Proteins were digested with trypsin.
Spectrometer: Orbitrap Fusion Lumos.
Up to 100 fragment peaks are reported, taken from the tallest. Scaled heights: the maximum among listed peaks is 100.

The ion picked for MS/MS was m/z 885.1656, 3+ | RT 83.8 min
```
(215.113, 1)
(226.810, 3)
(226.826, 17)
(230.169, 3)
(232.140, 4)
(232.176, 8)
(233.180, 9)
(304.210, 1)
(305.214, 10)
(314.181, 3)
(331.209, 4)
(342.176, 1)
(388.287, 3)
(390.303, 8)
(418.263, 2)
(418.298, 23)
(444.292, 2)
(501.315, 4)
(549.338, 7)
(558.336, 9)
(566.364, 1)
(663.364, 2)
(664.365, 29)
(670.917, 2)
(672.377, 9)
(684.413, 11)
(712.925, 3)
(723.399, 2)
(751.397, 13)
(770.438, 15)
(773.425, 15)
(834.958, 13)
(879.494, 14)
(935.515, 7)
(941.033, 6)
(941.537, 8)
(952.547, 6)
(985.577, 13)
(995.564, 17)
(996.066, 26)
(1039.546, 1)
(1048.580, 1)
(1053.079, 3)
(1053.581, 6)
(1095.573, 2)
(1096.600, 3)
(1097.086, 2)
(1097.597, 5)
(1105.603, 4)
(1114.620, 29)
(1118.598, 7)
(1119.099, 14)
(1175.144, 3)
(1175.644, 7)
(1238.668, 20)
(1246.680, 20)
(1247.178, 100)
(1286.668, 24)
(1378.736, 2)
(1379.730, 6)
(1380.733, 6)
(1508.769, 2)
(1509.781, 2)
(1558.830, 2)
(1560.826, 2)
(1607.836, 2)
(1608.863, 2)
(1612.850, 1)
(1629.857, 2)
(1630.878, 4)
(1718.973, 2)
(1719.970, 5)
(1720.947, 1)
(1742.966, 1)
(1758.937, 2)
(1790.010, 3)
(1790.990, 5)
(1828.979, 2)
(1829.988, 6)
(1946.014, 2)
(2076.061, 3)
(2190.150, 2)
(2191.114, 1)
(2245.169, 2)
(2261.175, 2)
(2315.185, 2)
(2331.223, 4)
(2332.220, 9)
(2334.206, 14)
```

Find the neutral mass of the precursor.
2652.475 Da, the result of (m/z minus 1.00728) times 3.

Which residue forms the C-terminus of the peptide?
Arginine, symbol R.

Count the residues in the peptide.
It has 20 residues.

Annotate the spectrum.
232.140: y2 +GR; 331.209: y3 +V; 444.292: y4 +L; 501.315: y5 +G; 558.336: y6 +G; 672.377: y7 +N; 773.425: y8 +T; 985.577: y10 +VL; 1114.620: y11 +E; 1286.668: y13 +GD; 1718.973: y14 +K[+304.2071]; 1790.010: y15 +A; 995.564: y17++ +SI; 1053.079: y18++ +D; 1118.598: y19++ +M; 418.298: b1 +[+304.2071]-L; 549.338: b2 +M; 664.365: b3 +D; 751.397: b4 +S; 935.515: b6 +IA; 684.413: b7++ +K[+304.2071]; 712.925: b8++ +G; 770.438: b9++ +D; 834.958: b10++ +E; 941.033: b12++ +VL; 1048.580: b14++ +TN; 1105.603: b16++ +GG; 215.113: y2-NH3; 314.181: y3-NH3; 1096.600: y11-H2O; 1097.597: y11-NH3; 1097.086: b16-NH3++; 390.303: a1; 723.399: a4; 879.494: precursor-NH3+++; 342.176: int NGGL; 305.214: whole tag; 941.537: b12++ iso1; 996.066: y17++ iso1; 1053.581: y18++ iso1; 1119.099: y19++ iso1; 1719.970: y14 iso1

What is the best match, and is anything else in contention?
#1 [+304.2071]-LMDSIAK[+304.2071]GDEVLTNGGLVGR | 0.99

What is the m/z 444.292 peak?
The peak at m/z 444.292 belongs to y4, i.e. the last 4 residues (LVGR), charge 1+.

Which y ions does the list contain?
y2, y3, y4, y5, y6, y7, y8, y10, y11, y13, y14, y15, y17, y18 and y19.

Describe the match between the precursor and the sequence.
The m/z calculates to 885.1661, so the error is -0.6 ppm.

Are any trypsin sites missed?
1, C-terminal to K7.